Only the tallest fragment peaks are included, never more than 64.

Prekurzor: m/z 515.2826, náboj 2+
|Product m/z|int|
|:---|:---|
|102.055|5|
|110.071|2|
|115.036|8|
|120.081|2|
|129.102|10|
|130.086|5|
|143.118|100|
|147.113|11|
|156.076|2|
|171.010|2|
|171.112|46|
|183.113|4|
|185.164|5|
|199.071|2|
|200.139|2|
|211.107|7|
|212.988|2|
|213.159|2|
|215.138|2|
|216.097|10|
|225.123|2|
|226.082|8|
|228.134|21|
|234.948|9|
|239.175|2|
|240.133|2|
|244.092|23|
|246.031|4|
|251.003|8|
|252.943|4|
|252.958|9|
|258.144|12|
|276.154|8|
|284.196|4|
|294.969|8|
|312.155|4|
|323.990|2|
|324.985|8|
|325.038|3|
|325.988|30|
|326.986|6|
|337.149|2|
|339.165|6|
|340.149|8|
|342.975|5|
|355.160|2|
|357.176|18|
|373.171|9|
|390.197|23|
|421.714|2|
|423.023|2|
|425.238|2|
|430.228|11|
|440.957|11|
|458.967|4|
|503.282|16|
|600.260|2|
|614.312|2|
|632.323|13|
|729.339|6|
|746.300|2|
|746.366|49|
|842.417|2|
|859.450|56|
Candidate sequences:
  AVINELNEK, 99%
Formula: C44H76N12O16
Error: +0.4 ppm
Intensity explained: 74%
Bonds covered: 7 of 8
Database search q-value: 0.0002
Organism: Brugia malayi
Peak identities:
mz,ion
147.11,y1
276.15,y2
390.20,y3
503.28,y4
632.32,y5
746.37,y6
859.45,y7
430.23,y7++
171.11,b2
284.20,b3
129.10,y1-H2O
130.09,y1-NH3
258.14,y2-H2O
373.17,y3-NH3
614.31,y5-H2O
729.34,y6-NH3
842.42,y7-NH3
421.71,y7-NH3++
143.12,a2
185.16,internal VI-CO
200.14,internal IN-CO
213.16,internal VI
216.10,internal NE-CO
226.08,internal NE-H2O
228.13,internal IN
244.09,internal NE
339.17,internal INE-H2O
357.18,internal INE
102.06,imm. E

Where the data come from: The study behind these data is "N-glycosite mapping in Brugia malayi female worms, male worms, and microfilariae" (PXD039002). This one is from Brugia malayi. The sample: material: whole worms; time: adult female; treatment: PNGase F deglycosylation in 18O water; extract: total tryptic peptides (no enrichment). enzyme=trypsin. Acquisition details: instrument Q Exactive, fragmentation HCD.